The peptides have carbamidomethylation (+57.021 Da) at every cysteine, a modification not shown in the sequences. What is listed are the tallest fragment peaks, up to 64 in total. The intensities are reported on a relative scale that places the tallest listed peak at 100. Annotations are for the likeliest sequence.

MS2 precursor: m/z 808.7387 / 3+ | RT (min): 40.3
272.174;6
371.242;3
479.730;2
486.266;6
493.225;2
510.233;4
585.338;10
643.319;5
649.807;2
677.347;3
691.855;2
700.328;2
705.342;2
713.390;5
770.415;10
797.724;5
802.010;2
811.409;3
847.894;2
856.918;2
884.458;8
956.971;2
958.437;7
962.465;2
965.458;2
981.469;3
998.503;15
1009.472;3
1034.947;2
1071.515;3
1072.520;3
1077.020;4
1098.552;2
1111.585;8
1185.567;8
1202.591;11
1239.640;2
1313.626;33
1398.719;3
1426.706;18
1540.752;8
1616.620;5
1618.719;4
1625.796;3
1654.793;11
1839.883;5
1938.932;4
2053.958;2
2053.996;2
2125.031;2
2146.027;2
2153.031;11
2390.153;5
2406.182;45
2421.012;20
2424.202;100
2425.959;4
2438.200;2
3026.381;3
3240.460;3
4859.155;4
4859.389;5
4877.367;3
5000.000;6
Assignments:
272.174  y2+
371.242  y3+
486.266  y4+
585.338  y5+
713.390  y6+
770.415  y7+
884.458  y8+
998.503  y9+
1111.585  y10+
1239.640  y11+
677.347  y12++
958.437  b9+
1071.515  b10+
1185.567  b11+
1313.626  b12+
1426.706  b13+
1540.752  b14+
1654.793  b15+
1839.883  b17+
1938.932  b18+
2053.958  b19+
2153.031  b20+
1077.020  b20++
981.469  y9-NH3+
705.342  b13-NH3++
847.894  b16-NH3++
1398.719  a13+
2125.031  a20+
2424.202  prec+
1072.520  b10+ 13C
ID: VDGSHPHDIINQINNGQVDVPR [confident]
Modifications: none
Chemical formula: C102H162N34O35
Monoisotopic mass: 2423.1942 Da
Error: +0.0 ppm
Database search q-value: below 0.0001
Observed mass: 2423.194 Da
Order taken from the database: V1-I9, P21-R22

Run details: This sample is of Adineta vaga origin. Experimental condition: material: whole animal soluble protein extract. The proteins had been digested by trypsin. Instrument = timsTOF Pro.